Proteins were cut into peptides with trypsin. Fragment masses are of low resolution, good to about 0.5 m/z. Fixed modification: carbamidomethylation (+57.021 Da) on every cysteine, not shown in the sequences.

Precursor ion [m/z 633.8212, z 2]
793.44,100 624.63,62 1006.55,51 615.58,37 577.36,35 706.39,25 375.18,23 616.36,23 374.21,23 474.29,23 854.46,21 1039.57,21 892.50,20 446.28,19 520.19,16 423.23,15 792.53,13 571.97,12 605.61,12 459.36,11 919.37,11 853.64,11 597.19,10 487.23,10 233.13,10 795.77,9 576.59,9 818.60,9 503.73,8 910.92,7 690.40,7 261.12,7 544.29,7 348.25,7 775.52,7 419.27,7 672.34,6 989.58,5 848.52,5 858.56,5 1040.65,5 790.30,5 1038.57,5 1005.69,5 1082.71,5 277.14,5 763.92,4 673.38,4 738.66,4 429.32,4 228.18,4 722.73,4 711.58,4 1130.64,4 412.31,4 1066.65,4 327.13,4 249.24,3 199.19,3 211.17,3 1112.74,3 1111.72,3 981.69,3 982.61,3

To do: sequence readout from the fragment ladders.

The precursor at m/z 633.8212, charge 2+, has a neutral mass of 1265.628 Da.

y ions, from the C-terminus, starting at water plus a proton (19.018):
y(n) 348.25: +329.23 = a gap (residues unknown)
y(n) 419.27: +71.02 = A
y(n) 520.19: +100.92 = T
y(n) 577.36: +57.17 = G
y(n) 706.39: +129.03 = E
y(n) 793.44: +87.05 = S
y(n) 892.50: +99.06 = V
y(n) 1006.55: +114.05 = N
Beyond the last y ion, up to the whole peptide (MH+): 260.09 = a gap that may be E + M, or F + L/I, or L/I + M(+15.99), or P + Y (this step gives no order)

b ions read from the N-terminal end; the starting point is a proton (1.007):
b2 261.12: +260.11 = a gap that may be E + M, or F + L/I, or L/I + M(+15.99), or P + Y (this step gives no order)
b3 375.18: +114.06 = N
b4 474.29: +99.11 = V
b6 690.40: +216.11 = a gap that may be D + T, or E + S (this step gives no order)
b8 848.52: +158.12 = a gap that may be A + S, or G + T (this step gives no order)
b9 919.37: +70.85 = A
Whole peptide (MH+, less water) minus the last b ion: 329.25 = a gap (residues unknown)

Sequence with mass gaps: [gap 260.11]NVSEGTA[gap 329.23].

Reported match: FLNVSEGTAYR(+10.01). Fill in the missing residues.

260.11 Da is FL, whose residues add up to 260.152.
329.23 Da is YR(+10.01), whose residues add up to 329.173.
Calculated mass 1265.628 Da; observed 1265.628 Da.

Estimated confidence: confident, 99%
Peak annotations:
a2	233.13
b2	261.12
y2	348.25
b3	375.18
y3	419.27
a4	446.28
b4	474.29
y9++	503.73
y4	520.19
b5-NH3	544.29
y5	577.36
p-H2O++	624.63
b6-H2O	672.34
b6	690.40
y6	706.39
y7	793.44
b8	848.52
y8	892.50
b9	919.37
y9-NH3	989.58
y9	1006.55